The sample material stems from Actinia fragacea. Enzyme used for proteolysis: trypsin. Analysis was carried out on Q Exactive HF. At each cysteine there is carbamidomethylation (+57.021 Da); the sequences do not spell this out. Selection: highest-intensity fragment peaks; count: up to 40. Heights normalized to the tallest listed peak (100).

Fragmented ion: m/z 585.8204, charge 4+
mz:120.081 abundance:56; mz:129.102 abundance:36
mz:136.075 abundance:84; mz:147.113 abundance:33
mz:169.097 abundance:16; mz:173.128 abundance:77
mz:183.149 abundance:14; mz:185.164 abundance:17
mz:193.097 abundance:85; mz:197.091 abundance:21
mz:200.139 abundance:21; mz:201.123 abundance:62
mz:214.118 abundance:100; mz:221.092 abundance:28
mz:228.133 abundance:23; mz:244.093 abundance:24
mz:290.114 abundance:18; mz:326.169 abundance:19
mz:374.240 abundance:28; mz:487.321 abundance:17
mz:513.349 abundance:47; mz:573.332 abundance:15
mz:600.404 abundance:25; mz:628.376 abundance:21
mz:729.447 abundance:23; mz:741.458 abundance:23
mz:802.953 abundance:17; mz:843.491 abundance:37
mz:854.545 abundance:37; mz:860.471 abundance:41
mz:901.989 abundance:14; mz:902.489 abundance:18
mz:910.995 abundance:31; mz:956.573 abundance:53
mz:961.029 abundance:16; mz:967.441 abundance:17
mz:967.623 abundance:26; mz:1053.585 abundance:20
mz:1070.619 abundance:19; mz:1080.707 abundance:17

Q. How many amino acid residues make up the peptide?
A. 21 residues long.

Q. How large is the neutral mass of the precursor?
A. 2339.252 Da; that is (m/z − 1.00728) times 4.

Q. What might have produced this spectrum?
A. GYSLVTDGTDNHLILLDLRPK - very high, 99%

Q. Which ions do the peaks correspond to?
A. 147.113: y1+ +K, 513.349: y4+ +LRP, 628.376: y5+ +D, 741.458: y6+ +L, 854.545: y7+ +L, 967.623: y8+ +I, 1080.707: y9+ +L, 802.953: y14++, 860.471: y15++ +D, 910.995: y16++ +T, 221.092: b2+ +GY, 129.102: y1-H2O+, 901.989: y16-H2O++, 902.489: y16-NH3++, 290.114: b3-H2O+, 193.097: a2+, 173.128: int SL-CO, 201.123: int SL, 136.075: immonium Y

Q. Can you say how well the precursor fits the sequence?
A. Referenced to the computed m/z of 585.8194, the error is +1.7 ppm.